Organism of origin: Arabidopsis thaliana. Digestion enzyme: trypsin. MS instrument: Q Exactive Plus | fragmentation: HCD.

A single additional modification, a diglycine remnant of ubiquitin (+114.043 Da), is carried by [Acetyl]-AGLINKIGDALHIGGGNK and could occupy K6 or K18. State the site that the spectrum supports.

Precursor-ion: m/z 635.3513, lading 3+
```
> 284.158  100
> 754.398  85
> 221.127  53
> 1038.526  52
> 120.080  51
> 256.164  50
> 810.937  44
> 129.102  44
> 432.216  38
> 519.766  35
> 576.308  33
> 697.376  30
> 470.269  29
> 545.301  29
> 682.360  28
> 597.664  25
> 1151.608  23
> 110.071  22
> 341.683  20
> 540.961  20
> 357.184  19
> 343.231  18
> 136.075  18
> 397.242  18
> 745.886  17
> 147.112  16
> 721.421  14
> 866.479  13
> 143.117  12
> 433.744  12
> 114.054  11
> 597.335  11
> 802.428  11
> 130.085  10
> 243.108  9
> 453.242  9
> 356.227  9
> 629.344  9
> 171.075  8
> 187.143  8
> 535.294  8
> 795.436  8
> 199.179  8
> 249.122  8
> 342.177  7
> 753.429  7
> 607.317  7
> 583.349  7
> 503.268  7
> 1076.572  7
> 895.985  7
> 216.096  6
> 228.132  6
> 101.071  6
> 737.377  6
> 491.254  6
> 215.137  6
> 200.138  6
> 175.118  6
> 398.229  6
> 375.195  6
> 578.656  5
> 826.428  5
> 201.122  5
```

K6 accounts for y11++ at 519.766, y12++ at 576.308 and y11 at 1038.526, which K18 cannot do. Site assignment: K6 ([Acetyl]-AGLINK[GG]IGDALHIGGGNK).

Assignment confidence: 99%
Peak labels: Imm-H (110.071), b1 (114.054), y1-H2O (129.102), y1-NH3 (130.085), y1 (147.112), b2 (171.075), internal IN-CO (200.138), internal IN (228.132), a3 (256.164), b3 (284.158), y7++ (341.683), internal K[GG]I (356.227), y4-H2O (357.184), y4 (375.195), b4 (397.242), y8++ (398.229), y5 (432.216), y9++ (433.744), internal INK[GG] (470.269), y10++ (491.254), y11++ (519.766), y15+++ (540.961), y6 (545.301), y12++ (576.308), y16+++ (578.656), internal LINK[GG] (583.349), y17+++ (597.664), precursor-H2O+++ (629.344), y7 (682.360), y13++ (697.376), y14-NH3++ (745.886), y14++ (754.398), y8 (795.436), y15-NH3++ (802.428), y15++ (810.937), y9 (866.479), y17++ (895.985), y11 (1038.526), y12 (1151.608)